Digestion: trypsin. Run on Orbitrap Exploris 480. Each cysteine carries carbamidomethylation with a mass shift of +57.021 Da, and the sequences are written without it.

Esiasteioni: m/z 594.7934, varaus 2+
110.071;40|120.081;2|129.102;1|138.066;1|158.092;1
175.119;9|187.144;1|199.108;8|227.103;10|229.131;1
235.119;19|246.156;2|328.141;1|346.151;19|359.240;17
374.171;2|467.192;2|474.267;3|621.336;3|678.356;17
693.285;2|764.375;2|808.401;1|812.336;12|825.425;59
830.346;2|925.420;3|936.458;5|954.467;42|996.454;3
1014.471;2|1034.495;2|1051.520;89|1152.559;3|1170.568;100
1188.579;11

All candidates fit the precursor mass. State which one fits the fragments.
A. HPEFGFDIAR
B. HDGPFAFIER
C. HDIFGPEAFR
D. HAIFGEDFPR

HPEFGFDIAR (A). b and y ions matched in the spectrum: 12 for A, 3 for B, 3 for C and 3 for D.

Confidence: 0.99
Labelled peaks:
- H immonium, 110.071
- F immonium, 120.081
- y1-NH3+, 158.092
- y1+, 175.119
- internal PE-CO, 199.108
- internal PE, 227.103
- y2-NH3+, 229.131
- b2+, 235.119
- y2+, 246.156
- b3-H2O+, 346.151
- y3+, 359.240
- internal PEF, 374.171
- internal FGFD, 467.192
- y4+, 474.267
- y5+, 621.336
- y6+, 678.356
- internal PEFGFD, 693.285
- y7-NH3+, 808.401
- b7-H2O+, 812.336
- y7+, 825.425
- b7+, 830.346
- b8-H2O+, 925.420
- y8-H2O+, 936.458
- y8+, 954.467
- b9-H2O+, 996.454
- b9+, 1014.471
- y9-NH3+, 1034.495
- y9+, 1051.520
- precursor+, 1188.579